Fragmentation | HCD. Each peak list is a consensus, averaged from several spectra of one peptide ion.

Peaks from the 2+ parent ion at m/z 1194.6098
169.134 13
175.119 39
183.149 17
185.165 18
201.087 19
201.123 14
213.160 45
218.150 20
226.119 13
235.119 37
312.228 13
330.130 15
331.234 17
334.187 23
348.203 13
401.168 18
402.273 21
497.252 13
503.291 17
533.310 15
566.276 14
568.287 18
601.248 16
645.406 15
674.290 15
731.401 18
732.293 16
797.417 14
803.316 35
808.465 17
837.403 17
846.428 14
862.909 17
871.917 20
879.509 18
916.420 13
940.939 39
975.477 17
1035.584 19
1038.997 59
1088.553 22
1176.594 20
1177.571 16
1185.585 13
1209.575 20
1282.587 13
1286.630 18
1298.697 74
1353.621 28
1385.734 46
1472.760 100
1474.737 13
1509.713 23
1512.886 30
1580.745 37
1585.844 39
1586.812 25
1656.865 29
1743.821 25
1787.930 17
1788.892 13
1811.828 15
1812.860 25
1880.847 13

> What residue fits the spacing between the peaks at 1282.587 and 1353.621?
Gap: 71.034 | Match: alanine (A) | Residue mass: 71.037

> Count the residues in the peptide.
Residues: 22.

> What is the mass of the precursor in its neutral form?
Applying (m/z − 1.00728) × 2 yields 2387.205 Da.

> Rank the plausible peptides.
{"VIVPVHYAGVAC(cam)EMDTIMALAK": "99%"}

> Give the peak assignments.
a(2)	185.165
y(2)-NH3	201.123
b(2)	213.160
y(2)	218.150
b(3)	312.228
y(3)	331.234
internal PVH	334.187
y(4)	402.273
internal PVHY	497.252
y(5)	533.310
internal PVHYA	568.287
b(6)	645.406
b(7)	808.465
b(16)-H2O^2	862.909
b(16)^2	871.917
b(8)	879.509
y(17)^2	940.939
y(19)^2	1038.997
y(11)	1282.587
y(12)	1353.621
y(14)	1509.713
y(15)	1580.745
y(16)	1743.821
y(17)	1880.847

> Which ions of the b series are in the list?
b2, b3, b6, b7, b8 and b16.

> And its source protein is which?
dTDP-4-amino-4,6-dideoxygalactose transaminase (wecE, P27833), residues 122 to 143.

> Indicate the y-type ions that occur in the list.
y2, y3, y4, y5, y11, y12, y14, y15, y16, y17 and y19.

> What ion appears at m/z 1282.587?
m/z 1282.587 represents y(11), namely the last 11 residues (CEMDTIMALAK), charge 1+.